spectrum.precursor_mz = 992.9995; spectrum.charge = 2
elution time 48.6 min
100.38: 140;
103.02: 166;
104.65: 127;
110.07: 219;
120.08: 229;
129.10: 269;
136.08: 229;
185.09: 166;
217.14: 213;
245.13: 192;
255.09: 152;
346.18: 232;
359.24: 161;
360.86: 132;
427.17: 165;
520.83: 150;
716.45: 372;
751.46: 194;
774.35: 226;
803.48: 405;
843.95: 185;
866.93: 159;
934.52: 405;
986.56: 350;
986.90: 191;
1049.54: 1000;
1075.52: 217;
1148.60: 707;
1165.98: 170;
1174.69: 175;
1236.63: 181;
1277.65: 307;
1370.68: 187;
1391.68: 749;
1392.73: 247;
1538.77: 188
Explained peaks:
359.24 → y3 +ALR
716.45 → y6 +PIF
803.48 → y7 +S
934.52 → y8 +M
1049.54 → y9 +D
1148.60 → y10 +V
1277.65 → y11 +E
1391.68 → y12 +N
1538.77 → y13 +F
245.13 → b2 +ML
346.18 → b3 +T
217.14 → a2
185.09 → internal SP
120.08 → imm. F
Proposed sequence: MLTTFNEVDMSPIFALR
Estimated confidence: 0.99
PTMs: none; Molecular formula: C89H141N21O26S2; Monoisotopic mass: 1983.9798 Da; Precursor error: +2.3 ppm; Cleavages seen: 11 of 16; Source protein: Dihydrolipoyllysine-residue succinyltransferase component of 2-oxoglutarate dehydrogenase complex (Celly_1821, F0RC10); Residues: 194-210; Organism: Cellulophaga lytica; Observed mass: 1983.984 Da; Cleavage: one end was not made by the enzyme; Stretches of unproven order: M1-L2, P12-F14, A15-R17

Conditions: The study covers Cellulophaga lytica and Pseudosulfitobacter pseudonitzschiae. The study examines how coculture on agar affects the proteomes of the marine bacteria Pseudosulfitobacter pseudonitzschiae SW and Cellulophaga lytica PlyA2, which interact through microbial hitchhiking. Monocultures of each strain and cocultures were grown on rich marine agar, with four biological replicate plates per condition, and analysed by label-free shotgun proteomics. The sample: material: cells from agar colonies; medium: RMAR agar (1.2% agar). The proteins had been digested by trypsin. Spectra were acquired by HCD fragmentation; the instrument was Orbitrap Exploris 480.